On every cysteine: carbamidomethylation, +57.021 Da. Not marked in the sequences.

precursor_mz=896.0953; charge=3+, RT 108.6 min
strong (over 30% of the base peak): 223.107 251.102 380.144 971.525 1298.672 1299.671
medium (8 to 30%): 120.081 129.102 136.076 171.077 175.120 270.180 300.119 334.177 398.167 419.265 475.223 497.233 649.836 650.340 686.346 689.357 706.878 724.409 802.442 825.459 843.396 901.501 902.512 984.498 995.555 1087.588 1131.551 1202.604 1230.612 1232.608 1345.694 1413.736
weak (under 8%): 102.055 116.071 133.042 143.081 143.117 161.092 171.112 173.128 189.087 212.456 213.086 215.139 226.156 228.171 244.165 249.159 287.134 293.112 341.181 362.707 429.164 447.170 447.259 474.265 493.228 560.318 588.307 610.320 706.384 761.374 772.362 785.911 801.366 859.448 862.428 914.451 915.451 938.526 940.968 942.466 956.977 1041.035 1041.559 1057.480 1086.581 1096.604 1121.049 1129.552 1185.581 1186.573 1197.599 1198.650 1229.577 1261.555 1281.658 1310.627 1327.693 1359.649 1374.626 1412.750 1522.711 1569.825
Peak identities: Imm-E = 102.055 | Imm-F = 120.081 | Imm-C(cam) = 133.042 | Imm-Y = 136.076 | a2+ = 161.092 | b2-H2O+ = 171.077 | y1+ = 175.120 | b2+ = 189.087 | b3-H2O+ = 300.119 | y6++ = 362.707 | b4-H2O+ = 429.164 | b4+ = 447.170 | y5-NH3+ = 610.320 | y6+ = 724.409 | y7+ = 825.459 | y8+ = 938.526 | y9+ = 995.555 | y10+ = 1096.604 | y13+ = 1413.736 | y15+ = 1569.825
Best hit: STEECLSYFGVSETTGLTPD[-18.0106]QVKR (prob. 35%)
Observed mass: 2685.264 Da

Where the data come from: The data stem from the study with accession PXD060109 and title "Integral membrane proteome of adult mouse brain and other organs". The sample was obtained from Mus musculus. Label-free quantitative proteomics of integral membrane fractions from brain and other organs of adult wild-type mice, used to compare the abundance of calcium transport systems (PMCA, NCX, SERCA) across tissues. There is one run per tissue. Protein digestion was performed with trypsin.